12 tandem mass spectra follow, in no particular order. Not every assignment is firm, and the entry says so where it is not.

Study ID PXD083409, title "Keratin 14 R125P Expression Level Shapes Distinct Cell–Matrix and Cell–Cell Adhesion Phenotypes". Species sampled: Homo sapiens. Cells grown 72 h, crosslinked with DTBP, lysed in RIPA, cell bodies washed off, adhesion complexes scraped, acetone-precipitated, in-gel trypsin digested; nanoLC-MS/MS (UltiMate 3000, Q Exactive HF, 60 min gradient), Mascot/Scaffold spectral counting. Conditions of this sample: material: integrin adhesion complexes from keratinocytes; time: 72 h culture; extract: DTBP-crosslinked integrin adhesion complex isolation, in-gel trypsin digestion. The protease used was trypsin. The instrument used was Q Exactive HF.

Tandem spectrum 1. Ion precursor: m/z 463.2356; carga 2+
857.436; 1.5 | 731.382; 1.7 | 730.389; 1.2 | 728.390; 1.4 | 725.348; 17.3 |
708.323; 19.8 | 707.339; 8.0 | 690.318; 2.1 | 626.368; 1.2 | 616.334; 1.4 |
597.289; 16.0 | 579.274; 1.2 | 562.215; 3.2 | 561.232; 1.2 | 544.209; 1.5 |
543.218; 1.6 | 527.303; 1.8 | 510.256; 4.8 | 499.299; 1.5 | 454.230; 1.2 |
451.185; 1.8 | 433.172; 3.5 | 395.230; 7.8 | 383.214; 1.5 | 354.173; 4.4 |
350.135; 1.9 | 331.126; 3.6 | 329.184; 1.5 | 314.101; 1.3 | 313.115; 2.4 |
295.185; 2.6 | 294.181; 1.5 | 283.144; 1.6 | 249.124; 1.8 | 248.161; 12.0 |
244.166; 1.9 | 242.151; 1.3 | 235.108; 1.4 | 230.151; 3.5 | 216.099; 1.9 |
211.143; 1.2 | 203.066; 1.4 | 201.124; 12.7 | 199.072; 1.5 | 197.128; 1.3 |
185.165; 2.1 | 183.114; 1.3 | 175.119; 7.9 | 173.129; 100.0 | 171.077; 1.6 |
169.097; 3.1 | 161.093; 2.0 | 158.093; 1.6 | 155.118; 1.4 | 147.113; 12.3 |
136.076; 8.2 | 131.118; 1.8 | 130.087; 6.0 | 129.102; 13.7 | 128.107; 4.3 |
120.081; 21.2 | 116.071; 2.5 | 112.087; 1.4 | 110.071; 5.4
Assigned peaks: y1 +K (147.113) | y2 +T (248.161) | y3 +F (395.230) | y4 +D (510.256) | y5 +S (597.289) | y6 +Q (725.348) | b2 +SL (201.124) | b3 +Q (329.184) | y1-H2O (129.102) | y1-NH3 (130.087) | y2-H2O (230.151) | y5-H2O (579.274) | y6-H2O (707.339) | y6-NH3 (708.323) | y6-H2O(2+) (354.173) | b2-H2O (183.114) | a2 (173.129) | precursor-H2O(2+) (454.230) | internal SD (203.066) | internal QS (216.099) | internal LQ (242.151) | internal FT (249.124) | internal QSD-H2O (313.115) | internal QSD (331.126) | internal SDF (350.135) | internal SDFT (451.185) | imm. F (120.081)
Proposed sequence: SLQSDFTK
Match confidence: high, 99%
Molecular formula: C40H64N10O15 | Calculated monoisotopic mass: 924.4553 Da | Source protein: Laminin subunit alpha-3 (LAMA3, Q16787)

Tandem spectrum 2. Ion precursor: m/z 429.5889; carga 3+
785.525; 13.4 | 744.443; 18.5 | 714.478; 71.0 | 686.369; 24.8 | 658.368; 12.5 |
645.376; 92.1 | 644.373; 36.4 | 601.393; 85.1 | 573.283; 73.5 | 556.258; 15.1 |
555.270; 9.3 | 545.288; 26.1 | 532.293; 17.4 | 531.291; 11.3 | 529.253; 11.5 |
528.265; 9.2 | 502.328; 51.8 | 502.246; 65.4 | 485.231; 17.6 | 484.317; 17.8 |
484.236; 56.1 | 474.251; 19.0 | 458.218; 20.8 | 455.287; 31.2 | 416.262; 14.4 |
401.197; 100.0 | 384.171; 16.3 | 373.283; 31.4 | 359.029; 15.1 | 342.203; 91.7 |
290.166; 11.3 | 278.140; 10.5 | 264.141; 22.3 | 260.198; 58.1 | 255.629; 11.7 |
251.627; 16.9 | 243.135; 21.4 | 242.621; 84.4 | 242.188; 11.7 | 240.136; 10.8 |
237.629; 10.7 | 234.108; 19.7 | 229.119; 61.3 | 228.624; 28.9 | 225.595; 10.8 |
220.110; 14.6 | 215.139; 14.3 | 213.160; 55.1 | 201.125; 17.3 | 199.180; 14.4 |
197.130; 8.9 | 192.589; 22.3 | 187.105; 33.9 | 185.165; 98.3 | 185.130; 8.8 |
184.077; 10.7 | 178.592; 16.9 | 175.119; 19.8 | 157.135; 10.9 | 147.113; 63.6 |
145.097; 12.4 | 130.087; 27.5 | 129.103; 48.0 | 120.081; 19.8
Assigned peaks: y1 +K (147.113) | y2 +L (260.198) | y4 +LE (502.328) | y5 +V (601.393) | y6 +L (714.478) | b4 (573.283) | b5 +L (686.369) | y1-H2O (129.103) | y1-NH3 (130.087) | y2-H2O (242.188) | y4-H2O (484.317) | b4-H2O (555.270) | b4-NH3 (556.258) | b4-H2O(2+) (278.140) | a4 (545.288) | a5 (658.368) | internal VLE (342.203) | internal LVLE (455.287)
Proposed sequence: (+42.01)-KRMDLVLELK
Match confidence: medium, 80%

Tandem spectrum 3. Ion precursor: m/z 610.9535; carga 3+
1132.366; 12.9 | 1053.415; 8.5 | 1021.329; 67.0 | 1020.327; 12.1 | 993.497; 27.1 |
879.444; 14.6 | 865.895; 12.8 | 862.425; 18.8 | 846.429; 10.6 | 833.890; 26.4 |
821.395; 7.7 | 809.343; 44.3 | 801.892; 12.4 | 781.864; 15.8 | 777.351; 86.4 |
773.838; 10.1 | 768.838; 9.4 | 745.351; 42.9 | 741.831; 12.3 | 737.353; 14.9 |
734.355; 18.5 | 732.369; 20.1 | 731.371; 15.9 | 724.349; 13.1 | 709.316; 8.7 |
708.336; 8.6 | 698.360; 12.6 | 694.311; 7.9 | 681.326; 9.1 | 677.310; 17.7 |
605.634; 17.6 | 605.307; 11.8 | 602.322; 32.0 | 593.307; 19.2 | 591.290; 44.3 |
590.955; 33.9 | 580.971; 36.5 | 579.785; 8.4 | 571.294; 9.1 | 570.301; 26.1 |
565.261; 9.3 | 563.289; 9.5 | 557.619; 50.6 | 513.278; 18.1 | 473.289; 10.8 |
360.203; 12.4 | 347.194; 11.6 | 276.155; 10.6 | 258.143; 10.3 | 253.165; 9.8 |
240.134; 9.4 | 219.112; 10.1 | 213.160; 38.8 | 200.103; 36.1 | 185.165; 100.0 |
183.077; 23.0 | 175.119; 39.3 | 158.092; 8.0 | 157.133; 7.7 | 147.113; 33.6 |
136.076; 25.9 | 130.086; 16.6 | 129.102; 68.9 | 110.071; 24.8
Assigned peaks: y1 +K (147.113) | y2 +E (276.155) | y3 +A (347.194) | y5 +AM(+15.99) (565.261) | y6 +E (694.311) | y13(2+) (809.343) | y14(2+) +L (865.895) | b2 +VL (213.160) | y1-H2O (129.102) | y1-NH3 (130.086) | y2-H2O (258.143) | y13-CH4SO(2+) (777.351) | y14-CH4SO(2+) (833.890) | b6-H2O (698.360) | b13-H2O(2+) (768.838) | a2 (185.165) | imm. Y (136.076)
Proposed sequence: VLSEMREQYEAM(+15.99)AEK selected as M+1
Match confidence: fairly high, 95%
Molecular formula: C76H124N20O28S2 | Calculated monoisotopic mass: 1828.8335 Da

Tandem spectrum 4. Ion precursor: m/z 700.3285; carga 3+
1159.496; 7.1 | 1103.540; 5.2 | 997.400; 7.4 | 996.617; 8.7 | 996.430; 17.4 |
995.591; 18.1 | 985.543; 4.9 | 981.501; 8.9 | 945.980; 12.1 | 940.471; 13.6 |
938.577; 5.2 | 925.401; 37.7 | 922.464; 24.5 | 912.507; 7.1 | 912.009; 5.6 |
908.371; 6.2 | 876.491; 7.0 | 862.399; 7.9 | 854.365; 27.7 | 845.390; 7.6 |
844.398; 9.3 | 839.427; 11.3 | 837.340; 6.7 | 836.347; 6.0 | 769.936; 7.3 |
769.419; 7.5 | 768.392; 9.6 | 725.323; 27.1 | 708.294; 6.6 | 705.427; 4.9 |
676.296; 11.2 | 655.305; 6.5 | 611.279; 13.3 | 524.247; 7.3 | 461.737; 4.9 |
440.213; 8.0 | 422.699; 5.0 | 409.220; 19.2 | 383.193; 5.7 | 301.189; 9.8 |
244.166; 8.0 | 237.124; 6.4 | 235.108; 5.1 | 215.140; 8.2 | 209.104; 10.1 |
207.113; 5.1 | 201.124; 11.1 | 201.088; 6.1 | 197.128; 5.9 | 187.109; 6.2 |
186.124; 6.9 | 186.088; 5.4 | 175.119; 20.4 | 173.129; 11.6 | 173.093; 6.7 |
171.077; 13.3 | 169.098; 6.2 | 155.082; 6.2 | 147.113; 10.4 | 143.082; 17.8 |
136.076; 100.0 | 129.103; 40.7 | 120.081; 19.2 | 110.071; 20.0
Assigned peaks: y1 +R (175.119) | y3 +SF (409.220) | y4 +D (524.247) | y5 +S (611.279) | y6 +N (725.323) | y7 +E (854.365) | y8 +A (925.401) | y9 +A (996.430) | y10 +Y (1159.496) | b2 +GP(+15.99) (171.077) | b5 +P(+15.99)GV (440.213) | b8 +SGA (655.305) | b9 +L (768.392) | b10 +A (839.427) | b11 +T (940.471) | b12 +Y (1103.540) | y6-NH3 (708.294) | y7-H2O (836.347) | y7-NH3 (837.340) | y8-NH3 (908.371) | b11-H2O (922.464) | a2 (143.082) | internal AT-H2O (155.082) | internal VS-H2O (169.098) | internal AT (173.093) | internal VS (187.109) | internal AE (201.088) | internal YA-CO (207.113) | internal YA (235.108) | internal P(+15.99)P(+15.99)GV (383.193) | imm. F (120.081) | imm. Y (136.076)
Proposed sequence: GP(+15.99)P(+15.99)GVSGALATYAAENSDSFR
Match confidence: medium, 70%

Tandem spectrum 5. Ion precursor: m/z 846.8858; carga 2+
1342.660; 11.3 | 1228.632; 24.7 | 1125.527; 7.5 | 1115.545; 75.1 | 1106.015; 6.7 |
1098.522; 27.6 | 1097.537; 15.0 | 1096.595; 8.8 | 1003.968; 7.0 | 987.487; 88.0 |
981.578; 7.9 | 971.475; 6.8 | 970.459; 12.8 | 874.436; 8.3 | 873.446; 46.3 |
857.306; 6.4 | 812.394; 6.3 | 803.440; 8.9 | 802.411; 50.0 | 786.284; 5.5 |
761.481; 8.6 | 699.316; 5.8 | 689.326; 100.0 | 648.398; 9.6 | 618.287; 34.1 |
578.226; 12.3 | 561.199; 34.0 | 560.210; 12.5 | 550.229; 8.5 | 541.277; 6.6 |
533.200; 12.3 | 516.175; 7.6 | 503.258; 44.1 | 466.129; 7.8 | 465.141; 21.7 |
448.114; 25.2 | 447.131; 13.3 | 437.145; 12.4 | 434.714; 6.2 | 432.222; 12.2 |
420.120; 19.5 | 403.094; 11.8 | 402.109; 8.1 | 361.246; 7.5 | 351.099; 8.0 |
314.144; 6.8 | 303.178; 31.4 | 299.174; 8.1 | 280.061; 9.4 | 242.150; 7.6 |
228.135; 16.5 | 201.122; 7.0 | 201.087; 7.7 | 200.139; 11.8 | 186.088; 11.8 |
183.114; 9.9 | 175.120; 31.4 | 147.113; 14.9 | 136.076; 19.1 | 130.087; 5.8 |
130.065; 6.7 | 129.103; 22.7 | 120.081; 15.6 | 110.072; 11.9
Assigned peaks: y1 +R (175.120) | y2 +Q (303.178) | y3 +E (432.222) | y4 +A (503.258) | y5 +D (618.287) | y6 +A (689.326) | y7 +I (802.411) | y8 +A (873.446) | y9 +N (987.487) | y10 +Q (1115.545) | y11 +L (1228.632) | b2 +QC(+47.98) (280.061) | b3 +A (351.099) | b4 +N (465.141) | b5 +L (578.226) | y9-NH3 (970.459) | y10-H2O (1097.537) | y10-NH3 (1098.522) | b4-H2O (447.131) | b4-NH3 (448.114) | b5-H2O (560.210) | b5-NH3 (561.199) | a4 (437.145) | a5 (550.229) | internal AN (186.088) | internal NL-CO (200.139) | internal AE (201.087) | internal NL (228.135) | internal LQ (242.150) | internal ANL (299.174)
Proposed sequence: QC(+47.98)ANLQNAIADAEQR
Match confidence: fairly high, 90%
Molecular formula: C65H109N23O28S | Calculated monoisotopic mass: 1691.7533 Da | Source protein: Keratin, type II cytoskeletal 5 (KRT5, P13647)

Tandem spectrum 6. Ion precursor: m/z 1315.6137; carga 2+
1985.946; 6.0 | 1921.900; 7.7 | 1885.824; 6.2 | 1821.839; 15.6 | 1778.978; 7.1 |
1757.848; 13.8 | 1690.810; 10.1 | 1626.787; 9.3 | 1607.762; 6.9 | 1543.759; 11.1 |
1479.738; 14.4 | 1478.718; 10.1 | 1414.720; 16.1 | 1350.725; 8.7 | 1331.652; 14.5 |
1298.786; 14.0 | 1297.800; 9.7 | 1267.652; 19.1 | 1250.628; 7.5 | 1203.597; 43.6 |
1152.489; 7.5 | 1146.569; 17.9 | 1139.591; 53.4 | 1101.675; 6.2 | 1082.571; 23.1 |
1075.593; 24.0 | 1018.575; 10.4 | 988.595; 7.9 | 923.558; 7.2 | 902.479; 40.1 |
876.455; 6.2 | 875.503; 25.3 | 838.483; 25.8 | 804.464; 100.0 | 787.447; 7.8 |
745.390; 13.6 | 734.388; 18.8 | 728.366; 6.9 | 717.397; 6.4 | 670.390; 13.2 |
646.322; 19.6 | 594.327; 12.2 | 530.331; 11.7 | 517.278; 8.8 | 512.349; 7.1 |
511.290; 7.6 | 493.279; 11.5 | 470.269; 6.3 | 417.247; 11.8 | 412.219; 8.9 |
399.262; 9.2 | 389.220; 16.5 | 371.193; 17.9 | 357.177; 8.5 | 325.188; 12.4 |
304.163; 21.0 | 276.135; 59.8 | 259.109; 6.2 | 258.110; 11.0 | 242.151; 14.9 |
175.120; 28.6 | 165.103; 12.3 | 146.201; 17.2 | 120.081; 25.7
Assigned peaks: y1 +R (175.120) | y2 +E (304.163) | y3 +I (417.247) | y4 +L (530.331) | y10 (1146.569) | y11 +G (1203.597) | y12 +Q (1331.652) | y13 +F (1478.718) | y14 +E (1607.762) | y16 +MM(+15.99) (1885.824) | b2 +FQ (276.135) | b3 +L (389.220) | b4 +Q (517.278) | b5 +E (646.322) | b6 +V (745.390) | y16-CH4SO (1821.839) | b2-NH3 (259.109) | b6-NH3 (728.366) | a6 (717.397) | internal QEV (357.177) | internal LQE (371.193) | imm. F (120.081)
Proposed sequence: FQLQEVMM(+15.99)EFQGPM(+31.99)PAGMLIER
Match confidence: low, 45%
Alternatives: FQLQEVMM(+15.99)EFQGPMPAGM(+31.99)LIER (very low, 30%); FQLQEVM(+15.99)MEFQGPM(+31.99)PAGMLIER (very low, 15%)
Source protein: Laminin subunit beta-3 (LAMB3, Q13751)

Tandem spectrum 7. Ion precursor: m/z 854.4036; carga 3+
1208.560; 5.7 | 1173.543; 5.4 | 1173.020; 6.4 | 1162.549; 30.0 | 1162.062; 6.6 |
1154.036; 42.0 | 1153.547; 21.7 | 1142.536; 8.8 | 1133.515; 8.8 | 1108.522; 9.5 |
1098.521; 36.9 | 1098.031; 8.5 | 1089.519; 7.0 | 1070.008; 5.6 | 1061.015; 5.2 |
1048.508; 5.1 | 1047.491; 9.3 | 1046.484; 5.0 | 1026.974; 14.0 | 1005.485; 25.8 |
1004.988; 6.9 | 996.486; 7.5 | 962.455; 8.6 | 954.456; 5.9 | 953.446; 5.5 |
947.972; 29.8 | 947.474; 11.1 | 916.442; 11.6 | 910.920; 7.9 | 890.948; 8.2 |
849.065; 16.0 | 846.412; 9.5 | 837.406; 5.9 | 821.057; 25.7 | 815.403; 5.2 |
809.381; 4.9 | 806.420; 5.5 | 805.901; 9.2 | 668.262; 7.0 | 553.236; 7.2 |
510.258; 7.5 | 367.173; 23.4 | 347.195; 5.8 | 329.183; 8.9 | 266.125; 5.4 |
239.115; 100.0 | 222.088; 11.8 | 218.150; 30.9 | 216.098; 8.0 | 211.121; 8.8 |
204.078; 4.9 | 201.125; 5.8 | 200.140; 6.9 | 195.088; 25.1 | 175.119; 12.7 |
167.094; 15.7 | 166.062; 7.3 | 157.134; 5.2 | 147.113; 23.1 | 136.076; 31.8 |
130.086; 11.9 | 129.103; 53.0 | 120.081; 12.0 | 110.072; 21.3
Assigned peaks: y1 +K (147.113) | y2 +A (218.150) | y3 +E (347.195) | y4 +Y (510.258) | y8 (954.456) | y14(2+) (805.901) | y16(2+) +GL (890.948) | y17(2+) +N (947.972) | y18(2+) +N (1004.988) | y20(2+) +GE (1098.031) | y21(2+) +Q (1162.062) | b2 +TH (239.115) | b3 +Q (367.173) | b5 +GE (553.236) | y1-H2O (129.103) | y1-NH3 (130.086) | y2-H2O (200.140) | y2-NH3 (201.125) | y3-H2O (329.183) | y10-NH3 (1208.560) | y18-NH3(2+) (996.486) | y19-NH3(2+) (1061.015) | y20-NH3(2+) (1089.519) | y21-NH3(2+) (1153.547) | b18-NH3(2+) (953.446) | a2 (211.121) | internal HQ (266.125) | imm. H (110.072) | imm. Y (136.076)
Proposed sequence: THQGENNGLANSIRDSLN(+0.98)EYEAK
Match confidence: low, 45%
Alternatives: THQGENNGLAN(+0.98)SIRDSLNEYEAK (very low, 20%); THQGEN(+0.98)NGLANSIRDSLNEYEAK (very low, 20%); THQGENN(+0.98)GLANSIRDSLNEYEAK (very low, 5%)
Source protein: Laminin subunit alpha-3 (LAMA3, Q16787)

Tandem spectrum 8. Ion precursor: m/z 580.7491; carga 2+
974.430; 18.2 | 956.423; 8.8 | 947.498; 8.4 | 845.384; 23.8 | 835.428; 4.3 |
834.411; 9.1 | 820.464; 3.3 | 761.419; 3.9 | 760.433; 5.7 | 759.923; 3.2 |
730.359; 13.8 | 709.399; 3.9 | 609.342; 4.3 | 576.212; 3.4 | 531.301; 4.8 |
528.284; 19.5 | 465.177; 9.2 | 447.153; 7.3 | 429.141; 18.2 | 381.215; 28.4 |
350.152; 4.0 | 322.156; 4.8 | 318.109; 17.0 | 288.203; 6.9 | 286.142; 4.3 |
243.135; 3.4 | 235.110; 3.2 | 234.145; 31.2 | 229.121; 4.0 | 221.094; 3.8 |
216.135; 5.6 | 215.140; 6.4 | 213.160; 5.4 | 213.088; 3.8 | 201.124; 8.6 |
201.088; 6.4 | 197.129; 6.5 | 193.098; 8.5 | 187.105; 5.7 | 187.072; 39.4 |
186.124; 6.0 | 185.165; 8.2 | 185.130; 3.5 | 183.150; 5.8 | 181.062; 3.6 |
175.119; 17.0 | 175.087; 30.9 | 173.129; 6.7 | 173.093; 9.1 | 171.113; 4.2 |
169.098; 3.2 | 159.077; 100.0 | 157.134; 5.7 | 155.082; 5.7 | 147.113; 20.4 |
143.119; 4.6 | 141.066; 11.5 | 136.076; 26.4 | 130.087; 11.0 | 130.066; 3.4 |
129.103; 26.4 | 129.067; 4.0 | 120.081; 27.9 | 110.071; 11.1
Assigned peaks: y1 +K (147.113) | y2 +S (234.145) | y3 +F (381.215) | y4 +F (528.284) | y5 +W(+15.99) (730.359) | y6 +D (845.384) | y7 +E (974.430) | b2 +DA (187.072) | y1-H2O (129.103) | y1-NH3 (130.087) | y2-H2O (216.135) | y7-H2O (956.423) | a2 (159.077) | internal AE-CO (173.093) | internal AE (201.088) | internal FS (235.110) | internal DW(+15.99) (318.109) | internal W(+15.99)F-CO (322.156) | internal W(+15.99)F (350.152) | internal EDW(+15.99)-H2O (429.141) | internal EDW(+15.99) (447.153) | internal DW(+15.99)F (465.177) | imm. F (120.081)
Proposed sequence: DAEDW(+15.99)FFSK
Match confidence: fairly high, 90%
Molecular formula: C54H69N11O18 | Calculated monoisotopic mass: 1159.4822 Da | Source protein: Keratin, type I cytoskeletal 17 (KRT17, Q04695)

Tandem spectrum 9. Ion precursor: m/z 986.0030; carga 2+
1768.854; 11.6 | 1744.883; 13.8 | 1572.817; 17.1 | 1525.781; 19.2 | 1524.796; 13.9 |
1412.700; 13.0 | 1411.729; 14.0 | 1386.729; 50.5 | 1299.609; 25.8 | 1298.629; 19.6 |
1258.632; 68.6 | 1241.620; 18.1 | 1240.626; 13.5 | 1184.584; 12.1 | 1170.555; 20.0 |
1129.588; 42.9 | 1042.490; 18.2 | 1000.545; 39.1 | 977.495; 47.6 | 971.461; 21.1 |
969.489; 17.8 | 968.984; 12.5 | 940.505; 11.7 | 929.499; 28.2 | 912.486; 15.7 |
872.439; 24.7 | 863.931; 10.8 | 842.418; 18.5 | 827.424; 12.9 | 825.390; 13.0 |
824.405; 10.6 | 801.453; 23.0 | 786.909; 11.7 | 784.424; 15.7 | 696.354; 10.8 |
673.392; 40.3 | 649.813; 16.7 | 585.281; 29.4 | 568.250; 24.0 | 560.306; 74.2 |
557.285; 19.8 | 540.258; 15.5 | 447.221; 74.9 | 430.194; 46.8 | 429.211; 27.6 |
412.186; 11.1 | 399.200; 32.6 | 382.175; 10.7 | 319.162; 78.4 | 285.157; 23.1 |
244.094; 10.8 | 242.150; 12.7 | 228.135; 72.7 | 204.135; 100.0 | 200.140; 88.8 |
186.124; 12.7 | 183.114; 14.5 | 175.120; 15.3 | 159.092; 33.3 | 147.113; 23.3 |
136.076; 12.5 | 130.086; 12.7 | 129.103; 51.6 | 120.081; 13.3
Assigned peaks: y1 +K (147.113) | y2 +G (204.135) | y3 +N(+0.98) (319.162) | y4 +Q (447.221) | y5 +L (560.306) | y6 +L (673.392) | y7 +Q (801.453) | y8 +Q (929.499) | y9 +A (1000.545) | y10 +E (1129.588) | y11 +E (1258.632) | y12 +K (1386.729) | y13 +W (1572.817) | y13(2+) (786.909) | y15(2+) +GN (872.439) | b2 +NL (228.135) | b3 +G (285.157) | b4 +N (399.200) | b5 +W (585.281) | b7 +KE (842.418) | b8 +E (971.461) | b9 +A (1042.490) | b10 +Q (1170.555) | b11 +Q (1298.629) | b11(2+) (649.813) | b13 +LL (1524.796) | y1-H2O (129.103) | y1-NH3 (130.086) | y2-H2O (186.124) | y4-H2O (429.211) | y4-NH3 (430.194) | y7-NH3 (784.424) | y8-NH3 (912.486) | y11-H2O (1240.626) | y15-NH3(2+) (863.931) | b4-NH3 (382.175) | b5-NH3 (568.250) | b6-NH3 (696.354) | b7-H2O (824.405) | b7-NH3 (825.390) | a2 (200.140) | a5 (557.285) | precursor-NH3(2+) (977.495) | internal QL (242.150) | internal QN(+0.98) (244.094) | imm. W (159.092) | y11-H2O M+1 (1241.620)
Proposed sequence: NLGNWKEEAQQLLQN(+0.98)GK
Match confidence: high, 99%
Molecular formula: C85H135N25O29 | Calculated monoisotopic mass: 1969.9858 Da | Source protein: Laminin subunit gamma-2 (LAMC2, Q13753)

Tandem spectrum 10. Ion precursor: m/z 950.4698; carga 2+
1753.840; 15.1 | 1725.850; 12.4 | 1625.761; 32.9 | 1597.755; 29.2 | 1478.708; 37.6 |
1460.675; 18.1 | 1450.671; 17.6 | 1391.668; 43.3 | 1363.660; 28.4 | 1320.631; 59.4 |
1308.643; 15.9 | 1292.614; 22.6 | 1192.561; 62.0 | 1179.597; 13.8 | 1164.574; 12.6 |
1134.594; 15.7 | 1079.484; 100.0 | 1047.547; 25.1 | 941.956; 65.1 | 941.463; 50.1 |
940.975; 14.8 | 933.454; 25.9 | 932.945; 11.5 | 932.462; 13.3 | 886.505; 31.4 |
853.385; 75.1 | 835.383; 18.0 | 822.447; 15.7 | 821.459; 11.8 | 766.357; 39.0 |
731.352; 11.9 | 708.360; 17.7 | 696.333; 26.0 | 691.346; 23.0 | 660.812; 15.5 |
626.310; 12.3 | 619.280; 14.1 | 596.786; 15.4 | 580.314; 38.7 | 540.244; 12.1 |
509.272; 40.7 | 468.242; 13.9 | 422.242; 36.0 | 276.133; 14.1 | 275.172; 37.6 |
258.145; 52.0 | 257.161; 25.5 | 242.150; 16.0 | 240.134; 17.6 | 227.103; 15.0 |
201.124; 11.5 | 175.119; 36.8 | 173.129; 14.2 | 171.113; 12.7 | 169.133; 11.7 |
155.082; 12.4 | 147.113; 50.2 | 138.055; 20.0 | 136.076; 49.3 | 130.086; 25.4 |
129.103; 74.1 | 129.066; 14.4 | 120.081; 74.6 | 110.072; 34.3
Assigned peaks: y1 +K (147.113) | y2 +Q (275.172) | y3 +F (422.242) | y4 +S (509.272) | y5 +A (580.314) | y6 +Q (708.360) | y7 +L (821.459) | y9 +PE (1047.547) | y10 +S (1134.594) | b5 (619.280) | b6 +F (766.357) | b7 +S (853.385) | b9 +PE (1079.484) | b9(2+) (540.244) | b10 +L (1192.561) | b10(2+) (596.786) | b11 +Q (1320.631) | b11(2+) (660.812) | b12 +A (1391.668) | b12(2+) (696.333) | b13 +S (1478.708) | b14 +F (1625.761) | b15 +Q (1753.840) | y1-H2O (129.103) | y1-NH3 (130.086) | y2-H2O (257.161) | y2-NH3 (258.145) | y6-NH3 (691.346) | y8-NH3 (933.454) | b7-H2O (835.383) | b13-H2O (1460.675) | a10 (1164.574) | a12 (1363.660) | precursor-H2O(2+) (941.463) | precursor-NH3(2+) (941.956) | internal PE (227.103) | internal LQ (242.150) | internal FQ (276.133) | imm. F (120.081)
Proposed sequence: (+42.01)-RFGSEFSPELQASFQK
Match confidence: low, 40%

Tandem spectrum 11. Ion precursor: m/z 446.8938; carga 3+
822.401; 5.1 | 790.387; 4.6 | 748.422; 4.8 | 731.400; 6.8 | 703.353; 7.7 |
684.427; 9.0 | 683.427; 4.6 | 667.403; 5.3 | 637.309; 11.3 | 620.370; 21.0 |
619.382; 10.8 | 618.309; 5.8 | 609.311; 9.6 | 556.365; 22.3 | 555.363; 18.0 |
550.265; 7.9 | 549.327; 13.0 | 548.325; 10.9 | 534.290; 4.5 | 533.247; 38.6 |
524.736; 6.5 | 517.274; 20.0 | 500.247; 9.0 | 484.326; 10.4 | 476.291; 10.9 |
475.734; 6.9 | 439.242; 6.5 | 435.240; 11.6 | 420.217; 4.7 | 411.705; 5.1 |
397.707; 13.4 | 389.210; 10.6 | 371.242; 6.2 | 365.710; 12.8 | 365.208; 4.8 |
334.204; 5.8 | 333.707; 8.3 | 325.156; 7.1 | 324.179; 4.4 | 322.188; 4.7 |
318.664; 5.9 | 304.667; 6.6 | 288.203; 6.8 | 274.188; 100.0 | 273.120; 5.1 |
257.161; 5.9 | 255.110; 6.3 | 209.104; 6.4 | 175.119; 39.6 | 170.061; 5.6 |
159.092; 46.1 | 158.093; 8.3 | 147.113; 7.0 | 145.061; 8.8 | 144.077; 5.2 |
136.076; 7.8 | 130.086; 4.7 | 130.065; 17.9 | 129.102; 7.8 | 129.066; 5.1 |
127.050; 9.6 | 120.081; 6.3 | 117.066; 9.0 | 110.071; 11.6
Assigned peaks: y1 +R (175.119) | y2 +V (274.188) | y3 +D (389.210) | y4 +Q (517.274) | y5 +W (703.353) | b4 (439.242) | b6(2+) +QS(-18.01) (318.664) | b7 +W (822.401) | b7(2+) (411.705) | b8(2+) +Q (475.734) | b9(2+) +D (533.247) | y2-NH3 (257.161) | y4-NH3 (500.247) | b3-H2O (324.179) | b6-H2O (618.309) | b9-NH3(2+) (524.736) | a2 (158.093) | imm. W (159.092)
Proposed sequence: QGRPQS(-18.01)WQDVR
Match confidence: medium, 70%

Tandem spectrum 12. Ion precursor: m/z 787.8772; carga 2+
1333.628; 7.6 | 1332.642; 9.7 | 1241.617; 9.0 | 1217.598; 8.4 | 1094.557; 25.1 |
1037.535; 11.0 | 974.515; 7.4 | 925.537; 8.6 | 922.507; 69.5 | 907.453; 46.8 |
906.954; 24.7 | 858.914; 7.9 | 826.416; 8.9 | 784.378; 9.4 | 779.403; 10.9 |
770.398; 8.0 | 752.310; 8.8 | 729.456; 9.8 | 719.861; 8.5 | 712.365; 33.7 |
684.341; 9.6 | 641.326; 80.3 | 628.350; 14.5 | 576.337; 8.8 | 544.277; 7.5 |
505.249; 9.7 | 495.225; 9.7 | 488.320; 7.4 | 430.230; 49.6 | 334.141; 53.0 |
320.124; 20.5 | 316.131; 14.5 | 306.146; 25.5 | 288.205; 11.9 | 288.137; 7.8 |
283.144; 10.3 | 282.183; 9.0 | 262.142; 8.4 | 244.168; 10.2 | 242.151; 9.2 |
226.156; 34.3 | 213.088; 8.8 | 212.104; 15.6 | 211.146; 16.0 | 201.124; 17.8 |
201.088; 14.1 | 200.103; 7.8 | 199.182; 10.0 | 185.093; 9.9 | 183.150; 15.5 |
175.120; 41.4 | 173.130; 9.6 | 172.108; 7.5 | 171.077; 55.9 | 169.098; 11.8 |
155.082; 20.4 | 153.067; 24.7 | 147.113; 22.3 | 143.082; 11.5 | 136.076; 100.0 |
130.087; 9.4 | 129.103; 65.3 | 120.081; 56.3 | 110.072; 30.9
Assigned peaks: y1 +K (147.113) | y2 +D (262.142) | y4 +PA (430.230) | y5 +N (544.277) | y6 +P (641.326) | y7 +A (712.365) | y9 +PL (922.507) | y10 +D (1037.535) | y11 +G (1094.557) | y12 +F (1241.617) | b2 +(+42.01)-AG (171.077) | b3 +Y (334.141) | y1-H2O (129.103) | y1-NH3 (130.087) | b2-H2O (153.067) | b3-H2O (316.131) | a2 (143.082) | a3 (306.146) | internal AP (169.098) | internal PL-CO (183.150) | internal DP-CO (185.093) | internal PL (211.146) | internal PN (212.104) | internal DP (213.088) | internal PLA (282.183) | internal FGD (320.124) | internal PNPAD (495.225) | imm. F (120.081) | imm. Y (136.076)
Proposed sequence: (+42.01)-AGYFGDPLAPNPADK
Match confidence: fairly high, 85%
Molecular formula: C72H103N17O23 | Calculated monoisotopic mass: 1573.7413 Da | Source protein: Laminin subunit gamma-2 (LAMC2, Q13753)